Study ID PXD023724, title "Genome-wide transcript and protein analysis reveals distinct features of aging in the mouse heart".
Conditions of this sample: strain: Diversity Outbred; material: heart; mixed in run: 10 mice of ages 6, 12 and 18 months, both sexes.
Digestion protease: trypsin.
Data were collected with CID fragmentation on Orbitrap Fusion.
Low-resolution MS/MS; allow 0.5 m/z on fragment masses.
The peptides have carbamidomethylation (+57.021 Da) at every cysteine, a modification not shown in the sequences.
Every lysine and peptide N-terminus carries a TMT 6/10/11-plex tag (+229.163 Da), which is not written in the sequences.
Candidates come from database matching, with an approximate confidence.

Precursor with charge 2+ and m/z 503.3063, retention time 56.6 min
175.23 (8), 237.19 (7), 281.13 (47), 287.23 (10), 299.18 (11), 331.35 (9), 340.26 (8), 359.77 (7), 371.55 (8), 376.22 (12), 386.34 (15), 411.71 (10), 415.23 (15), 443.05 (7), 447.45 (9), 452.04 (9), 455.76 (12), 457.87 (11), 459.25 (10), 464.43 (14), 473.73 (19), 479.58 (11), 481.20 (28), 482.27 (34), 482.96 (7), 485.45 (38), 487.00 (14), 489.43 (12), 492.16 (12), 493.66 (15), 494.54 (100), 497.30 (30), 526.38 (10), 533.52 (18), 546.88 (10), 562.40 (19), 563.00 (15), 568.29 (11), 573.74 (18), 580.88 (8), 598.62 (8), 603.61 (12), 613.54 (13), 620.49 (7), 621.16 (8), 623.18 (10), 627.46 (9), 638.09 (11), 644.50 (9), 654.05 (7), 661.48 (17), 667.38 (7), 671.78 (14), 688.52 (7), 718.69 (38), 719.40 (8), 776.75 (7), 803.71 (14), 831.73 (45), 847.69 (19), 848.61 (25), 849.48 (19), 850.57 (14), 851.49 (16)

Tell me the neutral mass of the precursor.
(m/z − 1.00728) × 2 = 1004.598 Da.

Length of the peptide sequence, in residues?
Residues: 7.

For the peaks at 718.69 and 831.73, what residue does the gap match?
The residue matching the gap of 113.04 is leucine or isoleucine (L/I), residue mass 113.08.

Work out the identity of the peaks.
175.23: y1, 287.23: b1, 386.34: b2, 494.54: prec-H2O^2, 533.52: b3, 620.49: y5, 644.50: b4-NH3, 661.48: b4, 718.69: b5, 831.73: b6

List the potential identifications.
GVFQGLR, probability 95%

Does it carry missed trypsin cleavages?
Zero missed sites.

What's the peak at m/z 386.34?
You are looking at b2 at m/z 386.34, which corresponds to the first 2 residues (GV), charge 1+.